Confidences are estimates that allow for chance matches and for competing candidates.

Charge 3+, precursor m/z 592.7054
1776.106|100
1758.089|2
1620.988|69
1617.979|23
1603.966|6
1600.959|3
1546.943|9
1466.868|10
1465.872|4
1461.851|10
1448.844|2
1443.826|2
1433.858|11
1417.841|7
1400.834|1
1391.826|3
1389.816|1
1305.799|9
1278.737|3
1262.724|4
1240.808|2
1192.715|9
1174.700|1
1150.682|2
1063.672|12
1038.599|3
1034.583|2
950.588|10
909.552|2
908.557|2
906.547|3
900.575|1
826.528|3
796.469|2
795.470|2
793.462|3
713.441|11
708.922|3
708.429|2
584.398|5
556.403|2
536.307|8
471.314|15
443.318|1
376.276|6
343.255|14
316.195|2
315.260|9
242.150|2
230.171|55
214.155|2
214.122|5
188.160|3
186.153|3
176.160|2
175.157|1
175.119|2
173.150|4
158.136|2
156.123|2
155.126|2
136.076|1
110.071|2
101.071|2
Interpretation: [TMT6plex]-LQIELGK[TMT6plex]C[Carbamidomethyl]K[TMT6plex]
Probability correct: 0.99
Calculated monoisotopic mass: 1775.0948 Da; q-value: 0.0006; Species: Homo sapiens; Neutral mass: 1775.094 Da
Labelled peaks: y1 (376.276); y2 (536.307); y4 (950.588); y5 (1063.672); y6 (1192.715); y7 (1305.799); y8 (1433.858); b1 (343.255); b2 (471.314); b3 (584.398); b4 (713.441); b5 (826.528); b7 (1240.808); b8 (1400.834); y6-H2O (1174.700); y8-H2O++ (708.429); y8-NH3++ (708.922); a1 (315.260); a2 (443.318); a3 (556.403); precursor (1776.106); imm. Q (101.071); cleaved tag (230.171)

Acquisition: The sample originates from Homo sapiens. Conditions of this sample: strain: iPSC line with NKX2-1 GFP and SFTPC tdTomato reporters; material: iPSC-derived alveolar epithelial type 2 cells; genotype: doxycycline-inducible KRAS G12D in AAVS1; extract: whole proteome; tmt mix: doxycycline vs vehicle. Digest: trypsin. Recorded on Q Exactive HF-X. The software merged each recognised isotope cluster into one peak at charge 1.